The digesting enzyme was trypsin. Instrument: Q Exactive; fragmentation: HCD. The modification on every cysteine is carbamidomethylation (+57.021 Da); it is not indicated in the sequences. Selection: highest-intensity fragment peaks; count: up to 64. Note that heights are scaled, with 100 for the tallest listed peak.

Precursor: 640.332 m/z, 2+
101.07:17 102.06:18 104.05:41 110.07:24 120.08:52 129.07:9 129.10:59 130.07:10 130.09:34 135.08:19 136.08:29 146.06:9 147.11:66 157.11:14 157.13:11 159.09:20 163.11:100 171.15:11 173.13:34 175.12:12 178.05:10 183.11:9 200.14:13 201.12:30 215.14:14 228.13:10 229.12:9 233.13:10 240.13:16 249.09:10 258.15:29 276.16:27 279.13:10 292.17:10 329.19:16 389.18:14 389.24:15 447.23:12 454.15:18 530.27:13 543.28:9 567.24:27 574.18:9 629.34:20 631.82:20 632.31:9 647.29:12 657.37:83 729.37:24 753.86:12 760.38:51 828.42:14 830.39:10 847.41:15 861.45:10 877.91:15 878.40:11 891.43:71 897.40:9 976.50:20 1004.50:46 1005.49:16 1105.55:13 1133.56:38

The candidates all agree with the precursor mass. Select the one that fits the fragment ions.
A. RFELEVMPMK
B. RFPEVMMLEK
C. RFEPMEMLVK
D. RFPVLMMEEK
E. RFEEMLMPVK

Option B: RFPEVMMLEK. b and y ions that find a matching peak: 3 for A, 10 for B, 4 for C, 5 for D and 3 for E.

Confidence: 99%
Ions assigned:
147.11,y1
276.16,y2
389.24,y3
976.50,y8
530.27,b4
629.34,b5
760.38,b6
891.43,b7
1004.50,b8
1133.56,b9
129.10,y1-H2O
130.09,y1-NH3
258.15,y2-H2O
1105.55,y9-H2O
631.82,precursor-NH3 2+
102.06,E immonium
104.05,M immonium
120.08,F immonium